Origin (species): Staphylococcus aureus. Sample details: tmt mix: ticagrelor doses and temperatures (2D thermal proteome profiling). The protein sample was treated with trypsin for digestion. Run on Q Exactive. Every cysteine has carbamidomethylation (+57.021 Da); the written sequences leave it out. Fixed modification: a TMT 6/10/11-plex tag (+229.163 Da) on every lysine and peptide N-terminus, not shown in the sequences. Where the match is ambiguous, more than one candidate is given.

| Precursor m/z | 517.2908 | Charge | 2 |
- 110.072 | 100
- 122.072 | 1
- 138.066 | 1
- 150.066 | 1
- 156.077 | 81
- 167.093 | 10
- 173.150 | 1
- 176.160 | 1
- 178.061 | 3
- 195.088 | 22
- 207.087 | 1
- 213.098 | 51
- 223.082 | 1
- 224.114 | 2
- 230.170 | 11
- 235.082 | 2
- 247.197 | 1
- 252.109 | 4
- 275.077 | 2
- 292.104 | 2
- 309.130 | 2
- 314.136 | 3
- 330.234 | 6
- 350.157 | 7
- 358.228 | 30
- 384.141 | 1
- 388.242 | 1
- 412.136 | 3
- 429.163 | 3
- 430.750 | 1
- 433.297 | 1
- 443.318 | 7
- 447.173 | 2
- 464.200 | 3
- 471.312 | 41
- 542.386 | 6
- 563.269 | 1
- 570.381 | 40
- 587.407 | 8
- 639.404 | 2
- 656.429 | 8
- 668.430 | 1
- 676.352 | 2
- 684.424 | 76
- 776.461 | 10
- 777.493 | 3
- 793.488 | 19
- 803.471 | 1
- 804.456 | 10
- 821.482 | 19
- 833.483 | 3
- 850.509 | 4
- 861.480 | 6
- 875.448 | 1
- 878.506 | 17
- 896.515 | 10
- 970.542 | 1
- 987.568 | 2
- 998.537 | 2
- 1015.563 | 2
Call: QLVNHGH
How sure: 99%
Next best: none
Modifications: only the fixed ones
Chemical formula: C42[13C]4H73N14[15N]O12
Theoretical neutral mass: 1032.5668 Da
Error: +0.3 ppm
Share of listed intensity explained: 87%
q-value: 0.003
Cleavage: one end was not made by the enzyme
Order not shown by the fragments: none
Peak assignments:
- 110.072 | 100 imm(H)
- 122.072 | 1 none
- 138.066 | 1 y1-H2O
- 150.066 | 1 none
- 156.077 | 81 y1
- 167.093 | 10 none
- 173.150 | 1 none
- 176.160 | 1 none
- 178.061 | 3 none
- 195.088 | 22 y2-H2O
- 207.087 | 1 none
- 213.098 | 51 y2
- 223.082 | 1 none
- 224.114 | 2 internal NH-CO
- 230.170 | 11 cleaved tag
- 235.082 | 2 none
- 247.197 | 1 none
- 252.109 | 4 internal NH
- 275.077 | 2 none
- 292.104 | 2 none
- 309.130 | 2 internal NHG
- 314.136 | 3 none
- 330.234 | 6 a1
- 350.157 | 7 y3
- 358.228 | 30 b1
- 384.141 | 1 none
- 388.242 | 1 none
- 412.136 | 3 none
- 429.163 | 3 none
- 430.750 | 1 b6-H2O^2
- 433.297 | 1 none
- 443.318 | 7 a2
- 447.173 | 2 y4-NH3
- 464.200 | 3 y4
- 471.312 | 41 b2
- 542.386 | 6 a3
- 563.269 | 1 y5
- 570.381 | 40 b3
- 587.407 | 8 none
- 639.404 | 2 none
- 656.429 | 8 a4
- 668.430 | 1 none
- 676.352 | 2 y6
- 684.424 | 76 b4
- 776.461 | 10 none
- 777.493 | 3 none
- 793.488 | 19 a5
- 803.471 | 1 b5-H2O
- 804.456 | 10 b5-NH3
- 821.482 | 19 b5
- 833.483 | 3 none
- 850.509 | 4 a6
- 861.480 | 6 b6-NH3
- 875.448 | 1 none
- 878.506 | 17 b6
- 896.515 | 10 none
- 970.542 | 1 none
- 987.568 | 2 none
- 998.537 | 2 none
- 1015.563 | 2 none